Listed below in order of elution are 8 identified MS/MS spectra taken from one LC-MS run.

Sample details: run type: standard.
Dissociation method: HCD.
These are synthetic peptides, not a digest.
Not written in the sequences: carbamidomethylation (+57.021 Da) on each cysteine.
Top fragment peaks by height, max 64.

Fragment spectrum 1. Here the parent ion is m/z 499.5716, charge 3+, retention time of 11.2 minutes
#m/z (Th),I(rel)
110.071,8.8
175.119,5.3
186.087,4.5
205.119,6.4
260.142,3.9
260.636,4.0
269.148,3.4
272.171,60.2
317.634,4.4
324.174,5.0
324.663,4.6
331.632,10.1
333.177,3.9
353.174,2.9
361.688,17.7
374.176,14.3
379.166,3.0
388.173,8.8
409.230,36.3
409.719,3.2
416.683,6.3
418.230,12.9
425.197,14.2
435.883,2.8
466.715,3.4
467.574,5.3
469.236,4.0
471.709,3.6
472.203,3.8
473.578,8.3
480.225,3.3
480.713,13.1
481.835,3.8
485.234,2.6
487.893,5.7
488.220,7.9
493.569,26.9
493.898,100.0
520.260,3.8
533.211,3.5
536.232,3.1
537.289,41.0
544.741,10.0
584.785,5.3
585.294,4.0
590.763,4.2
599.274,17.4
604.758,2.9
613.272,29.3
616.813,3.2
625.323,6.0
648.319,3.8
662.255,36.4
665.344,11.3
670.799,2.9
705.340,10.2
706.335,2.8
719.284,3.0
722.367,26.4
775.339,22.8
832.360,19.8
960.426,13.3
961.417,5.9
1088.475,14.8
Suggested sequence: SCREELGQQHPR - 99%
Mods: only the fixed ones
Calculated monoisotopic mass: 1495.6950 Da
Matched intensity: 82%
Bonds covered: 10 of 11
Peak labels: {"parent-NH3+++": 493.898, "y2": 272.171, "y4": 537.289, "b5": 662.255, "y3": 409.230, "b10++": 613.272, "parent-H2O+++": 493.569, "y6": 722.367, "b6": 775.339, "b7": 832.360, "y6++": 361.688, "b9": 1088.475, "b8": 960.426, "b8++": 480.713, "y7++": 418.230, "y5": 665.344, "y11++": 705.340, "b5++": 331.632, "b9++": 544.741, "imm(H)": 110.071, "b6++": 388.173, "y3++": 205.119, "b7++": 416.683, "y10++": 625.323, "y1": 175.119, "y5-NH3++": 324.663, "int(GQ)": 186.087, "y4-NH3++": 260.636, "y5++": 333.177, "y5-NH3": 648.319, "y4-NH3": 520.260, "b8-NH3++": 472.203, "b8-H2O++": 471.709, "b4": 533.211, "y4++": 269.148, "y10-NH3++": 616.813, "y7-NH3++": 409.719, "b9-NH3++": 536.232, "b6-H2O++": 379.166, "y6-NH3++": 353.174, "b10-NH3++": 604.758}

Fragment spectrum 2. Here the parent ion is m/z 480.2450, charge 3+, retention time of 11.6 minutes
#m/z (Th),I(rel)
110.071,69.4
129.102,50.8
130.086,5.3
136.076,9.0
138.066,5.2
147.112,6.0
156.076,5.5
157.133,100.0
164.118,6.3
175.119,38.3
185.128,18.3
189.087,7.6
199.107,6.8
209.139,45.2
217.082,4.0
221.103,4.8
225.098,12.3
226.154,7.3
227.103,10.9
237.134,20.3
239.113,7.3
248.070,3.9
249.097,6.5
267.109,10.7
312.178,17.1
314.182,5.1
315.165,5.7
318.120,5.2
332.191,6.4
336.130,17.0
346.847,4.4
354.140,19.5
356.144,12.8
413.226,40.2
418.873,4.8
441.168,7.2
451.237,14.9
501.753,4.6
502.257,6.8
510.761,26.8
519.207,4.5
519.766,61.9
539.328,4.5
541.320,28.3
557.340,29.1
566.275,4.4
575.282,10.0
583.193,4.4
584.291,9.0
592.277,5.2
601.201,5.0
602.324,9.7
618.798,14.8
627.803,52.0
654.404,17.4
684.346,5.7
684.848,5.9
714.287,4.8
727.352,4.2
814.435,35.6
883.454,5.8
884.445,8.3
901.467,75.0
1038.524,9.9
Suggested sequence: ALSEHSCLKTHR - 99%
Mods: only the fixed ones
Calculated monoisotopic mass: 1437.7147 Da
Matched intensity: 71%
Bonds covered: 11 of 11
Peak labels: {"a2": 157.133, "y7": 901.467, "imm(H)": 110.071, "y8++": 519.766, "y10++": 627.803, "y3": 413.226, "y1": 175.119, "y6": 814.435, "y4": 541.320, "y8-H2O++": 510.761, "int(SEH)": 354.140, "b2": 185.128, "y5": 654.404, "y2": 312.178, "int(SEH-H2O)": 336.130, "y7++": 451.237, "y10-H2O++": 618.798, "int(HS)": 225.098, "int(EH)": 267.109, "y9-H2O++": 575.282, "y8": 1038.524, "y9++": 584.291, "y7-NH3": 884.445, "int(SE-CO)": 189.087, "int(TH)": 239.113, "int(EH-H2O)": 249.097, "y11++ isotope": 684.848, "y7-H2O": 883.454, "y11++": 684.346, "y10+++": 418.873, "int(TH-H2O)": 221.103, "int(SE)": 217.082, "int(SC)": 248.070}

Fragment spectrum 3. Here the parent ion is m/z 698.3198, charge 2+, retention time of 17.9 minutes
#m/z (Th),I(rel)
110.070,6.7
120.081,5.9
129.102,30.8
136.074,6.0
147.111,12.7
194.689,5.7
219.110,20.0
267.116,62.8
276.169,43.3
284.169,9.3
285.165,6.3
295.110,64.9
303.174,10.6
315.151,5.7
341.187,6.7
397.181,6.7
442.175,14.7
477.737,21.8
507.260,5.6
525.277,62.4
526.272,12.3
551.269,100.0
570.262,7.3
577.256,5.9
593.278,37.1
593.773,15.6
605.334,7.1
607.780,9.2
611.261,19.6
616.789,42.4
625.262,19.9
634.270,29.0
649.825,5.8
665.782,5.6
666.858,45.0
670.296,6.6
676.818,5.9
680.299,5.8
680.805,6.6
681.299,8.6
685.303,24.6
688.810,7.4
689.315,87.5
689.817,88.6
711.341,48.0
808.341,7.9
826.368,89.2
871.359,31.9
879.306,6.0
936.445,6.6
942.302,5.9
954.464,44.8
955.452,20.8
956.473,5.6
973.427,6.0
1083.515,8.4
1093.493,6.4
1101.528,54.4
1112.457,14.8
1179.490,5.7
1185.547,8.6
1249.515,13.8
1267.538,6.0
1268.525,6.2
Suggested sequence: YMFKDGEPSGHK - 99%
Mods: none
Calculated monoisotopic mass: 1394.6289 Da
Matched intensity: 74%
Bonds covered: 9 of 11
Peak labels: {"y10++": 551.269, "y8": 826.368, "parent-NH3++": 689.817, "parent-H2O++": 689.315, "b2": 295.110, "a2": 267.116, "y5": 525.277, "y10": 1101.528, "y7": 711.341, "y9": 954.464, "int(FK)": 276.169, "y11++": 616.789, "b7": 871.359, "y1-H2O": 129.102, "b5": 685.303, "y9++": 477.737, "b11++": 625.262, "b10": 1112.457, "b3": 442.175, "b11": 1249.515, "y1": 147.111, "y2": 284.169, "y11-H2O++": 607.780, "y10-H2O": 1083.515, "y3": 341.187, "imm(H)": 110.070, "y9-H2O": 936.445, "imm(Y)": 136.074, "imm(F)": 120.081, "y5-H2O": 507.260}

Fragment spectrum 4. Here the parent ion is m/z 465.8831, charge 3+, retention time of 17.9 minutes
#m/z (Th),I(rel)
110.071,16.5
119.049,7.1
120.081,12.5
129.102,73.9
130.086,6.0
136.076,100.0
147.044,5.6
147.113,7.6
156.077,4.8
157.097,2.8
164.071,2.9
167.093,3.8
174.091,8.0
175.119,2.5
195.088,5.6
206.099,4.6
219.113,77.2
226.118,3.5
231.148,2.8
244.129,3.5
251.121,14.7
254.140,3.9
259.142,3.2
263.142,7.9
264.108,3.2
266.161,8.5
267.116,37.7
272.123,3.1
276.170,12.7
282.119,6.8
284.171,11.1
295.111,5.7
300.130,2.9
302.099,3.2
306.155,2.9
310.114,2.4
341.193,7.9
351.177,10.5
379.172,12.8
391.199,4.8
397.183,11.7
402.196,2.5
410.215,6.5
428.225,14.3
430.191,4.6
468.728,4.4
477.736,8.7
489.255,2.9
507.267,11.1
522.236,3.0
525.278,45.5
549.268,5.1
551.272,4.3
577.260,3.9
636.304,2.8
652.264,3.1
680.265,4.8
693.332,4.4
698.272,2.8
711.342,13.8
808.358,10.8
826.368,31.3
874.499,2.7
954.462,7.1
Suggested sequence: YMFKDGEPSGHK - 99%
Mods: none
Calculated monoisotopic mass: 1394.6289 Da
Matched intensity: 72%
Bonds covered: 9 of 11
Peak labels: {"imm(Y)": 136.076, "y1-H2O": 129.102, "y5": 525.278, "a2": 267.116, "y8": 826.368, "imm(H)": 110.071, "y4": 428.225, "y7": 711.342, "int(PSGH)": 379.172, "int(FK)": 276.170, "imm(F)": 120.081, "y5-H2O": 507.267, "y2": 284.171, "y8-H2O": 808.358, "y9++": 477.736, "y2-H2O": 266.161, "y3": 341.193, "y5++": 263.142, "y1": 147.113, "y9": 954.462, "int(SGH)": 282.119, "y4-H2O": 410.215, "y1-NH3": 130.086, "b2": 295.111, "int(GH)": 195.088, "int(FKD)": 391.199, "int(KDGE)": 430.191, "y9-H2O++": 468.728, "y7-H2O": 693.332, "y10++": 551.272, "y5-H2O++": 254.140, "int(GH-CO)": 167.093, "int(KD)": 244.129, "int(SGH-H2O)": 264.108, "int(DGE)": 302.099, "int(MFKD)": 522.236, "y6-H2O": 636.304}

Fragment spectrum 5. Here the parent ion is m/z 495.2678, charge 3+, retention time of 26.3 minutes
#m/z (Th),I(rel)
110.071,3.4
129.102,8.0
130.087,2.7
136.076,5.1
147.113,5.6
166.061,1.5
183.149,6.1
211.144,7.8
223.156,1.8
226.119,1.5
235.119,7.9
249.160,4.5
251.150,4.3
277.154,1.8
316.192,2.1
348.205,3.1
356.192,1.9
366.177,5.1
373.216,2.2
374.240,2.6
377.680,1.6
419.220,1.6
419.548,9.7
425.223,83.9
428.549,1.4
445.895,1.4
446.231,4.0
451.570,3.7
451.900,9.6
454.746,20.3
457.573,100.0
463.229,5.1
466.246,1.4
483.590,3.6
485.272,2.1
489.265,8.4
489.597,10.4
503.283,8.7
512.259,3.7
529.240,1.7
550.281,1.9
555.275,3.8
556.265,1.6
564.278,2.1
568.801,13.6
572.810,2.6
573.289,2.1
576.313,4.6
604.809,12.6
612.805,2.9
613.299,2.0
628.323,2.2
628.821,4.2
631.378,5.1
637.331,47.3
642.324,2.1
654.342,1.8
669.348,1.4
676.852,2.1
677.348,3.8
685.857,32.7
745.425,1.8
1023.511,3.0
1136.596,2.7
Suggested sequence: LPHLDYNKENLK - 99%
Mods: none
Calculated monoisotopic mass: 1482.7831 Da
Matched intensity: 85%
Bonds covered: 11 of 11
Peak labels: {"y11+++": 457.573, "y10+++": 425.223, "y10++": 637.331, "y11++": 685.857, "y7++": 454.746, "y9++": 568.801, "parent-NH3+++": 489.597, "y4": 503.283, "parent-H2O+++": 489.265, "y1-H2O": 129.102, "int(PH)": 235.119, "b2": 211.144, "a2": 183.149, "y1": 147.113, "int(PHLD)": 463.229, "imm(Y)": 136.076, "y5": 631.378, "int(HLD)": 366.177, "b5": 576.313, "int(HL)": 251.150, "y10-NH3++": 628.821, "y7-NH3++": 446.231, "y11-NH3++": 677.348, "y8++": 512.259, "imm(H)": 110.071, "b3": 348.205, "y8": 1023.511, "b10++": 612.805, "y1-NH3": 130.087, "y9": 1136.596, "y3": 374.240, "y6++": 373.216, "y10-H2O++": 628.323, "y4-H2O": 485.272, "y5++": 316.192, "y11-H2O++": 676.852, "y6": 745.425, "int(HL-CO)": 223.156, "int(HLDY)": 529.240, "b11++": 669.348}

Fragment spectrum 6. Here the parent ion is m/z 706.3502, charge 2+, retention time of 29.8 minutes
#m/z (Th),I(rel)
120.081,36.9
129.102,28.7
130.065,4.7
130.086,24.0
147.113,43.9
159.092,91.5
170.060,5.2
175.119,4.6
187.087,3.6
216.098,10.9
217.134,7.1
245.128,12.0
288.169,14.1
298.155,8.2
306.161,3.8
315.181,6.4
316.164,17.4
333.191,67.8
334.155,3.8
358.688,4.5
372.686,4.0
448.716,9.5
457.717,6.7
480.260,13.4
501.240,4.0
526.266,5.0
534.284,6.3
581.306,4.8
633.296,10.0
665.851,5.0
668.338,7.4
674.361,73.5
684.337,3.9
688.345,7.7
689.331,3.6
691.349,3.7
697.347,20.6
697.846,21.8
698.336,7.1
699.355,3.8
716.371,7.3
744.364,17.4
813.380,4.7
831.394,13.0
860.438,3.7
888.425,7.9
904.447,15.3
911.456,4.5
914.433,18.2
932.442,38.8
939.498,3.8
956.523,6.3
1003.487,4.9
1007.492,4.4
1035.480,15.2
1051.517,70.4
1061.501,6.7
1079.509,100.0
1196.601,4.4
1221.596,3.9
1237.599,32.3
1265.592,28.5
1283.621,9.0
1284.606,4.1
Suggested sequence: SQERSGVSTFWK - 99%
Mods: none
Calculated monoisotopic mass: 1410.6892 Da
Matched intensity: 76%
Bonds covered: 8 of 11
Peak labels: {"b10": 1079.509, "imm(W)": 159.092, "a10": 1051.517, "y2": 333.191, "y1": 147.113, "b9": 932.442, "imm(F)": 120.081, "a11": 1237.599, "y1-H2O": 129.102, "b11": 1265.592, "y1-NH3": 130.086, "parent-H2O++ isotope": 697.846, "parent-H2O++": 697.347, "b9-H2O": 914.433, "y2-NH3": 316.164, "b7": 744.364, "a9": 904.447, "y3": 480.260, "b8": 831.394, "b2": 216.098, "b11++": 633.296, "y5": 668.338, "a7": 716.371, "b9-H2O++": 457.717, "b10-H2O": 1061.501, "y2-H2O": 315.181, "y9++": 534.284, "y4": 581.306, "b8-H2O": 813.380, "y8": 911.456, "y10": 1196.601, "b7++": 372.686, "b4": 501.240, "int(FW-CO)": 306.161, "int(FW)": 334.155}

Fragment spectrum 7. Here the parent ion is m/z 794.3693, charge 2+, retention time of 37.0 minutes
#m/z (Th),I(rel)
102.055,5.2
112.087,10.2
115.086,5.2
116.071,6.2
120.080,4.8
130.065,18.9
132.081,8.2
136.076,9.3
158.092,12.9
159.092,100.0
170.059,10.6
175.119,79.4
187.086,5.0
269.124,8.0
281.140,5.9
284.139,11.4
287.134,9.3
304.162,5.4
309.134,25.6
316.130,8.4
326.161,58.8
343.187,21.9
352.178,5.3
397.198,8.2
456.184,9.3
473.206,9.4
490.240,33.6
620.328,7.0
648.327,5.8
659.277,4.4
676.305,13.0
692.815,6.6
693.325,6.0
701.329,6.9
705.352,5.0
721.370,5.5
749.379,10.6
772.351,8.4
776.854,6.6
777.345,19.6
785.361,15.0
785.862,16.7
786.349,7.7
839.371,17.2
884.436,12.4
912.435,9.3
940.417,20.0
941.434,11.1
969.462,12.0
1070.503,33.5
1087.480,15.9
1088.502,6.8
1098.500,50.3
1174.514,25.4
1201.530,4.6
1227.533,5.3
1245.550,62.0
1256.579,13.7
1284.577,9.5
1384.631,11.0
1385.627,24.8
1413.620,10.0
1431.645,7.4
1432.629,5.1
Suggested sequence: WRASFTYGEWER - 99%
Mods: none
Calculated monoisotopic mass: 1586.7266 Da
Matched intensity: 78%
Bonds covered: 11 of 11
Peak labels: {"imm(W)": 159.092, "y1": 175.119, "y10": 1245.550, "b2-NH3": 326.161, "b9": 1098.500, "y3": 490.240, "a9": 1070.503, "y9": 1174.514, "a11": 1385.627, "b2": 343.187, "y7": 940.417, "y6": 839.371, "parent-NH3++": 785.862, "y8": 1087.480, "parent-H2O++": 785.361, "a10": 1256.579, "y5": 676.305, "y1-NH3": 158.092, "a7": 884.436, "b8": 969.462, "y11-NH3": 1384.631, "b6": 749.379, "imm(R-NH3)": 112.087, "b11": 1413.620, "b10": 1284.577, "y2-NH3": 287.134, "b7": 912.435, "imm(Y)": 136.076, "int(EW)": 316.130, "b3-NH3": 397.198, "a5": 620.328, "y11++": 701.329, "y11-NH3++": 692.815, "b5": 648.327, "y2": 304.162, "y10-H2O": 1227.533, "imm(E)": 102.055, "imm(F)": 120.080, "y5-NH3": 659.277}

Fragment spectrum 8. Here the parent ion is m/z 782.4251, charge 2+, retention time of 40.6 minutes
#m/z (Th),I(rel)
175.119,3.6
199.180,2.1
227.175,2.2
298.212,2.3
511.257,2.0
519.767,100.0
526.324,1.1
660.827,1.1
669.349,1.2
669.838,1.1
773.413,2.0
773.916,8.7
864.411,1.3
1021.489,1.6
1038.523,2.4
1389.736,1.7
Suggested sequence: IIALDPYHYFRR - 90%
Mods: none
Calculated monoisotopic mass: 1562.8358 Da
Matched intensity: 98%
Bonds covered: 4 of 11
Peak labels: {"y7++": 519.767, "parent-NH3++": 773.916, "y1": 175.119, "y7": 1038.523, "b3": 298.212, "b2": 227.175, "a2": 199.180, "parent-H2O++": 773.413, "y7-NH3++": 511.257, "b11": 1389.736, "y7-NH3": 1021.489, "int(PYHYFR)": 864.411, "y10-NH3++": 660.827, "b5": 526.324}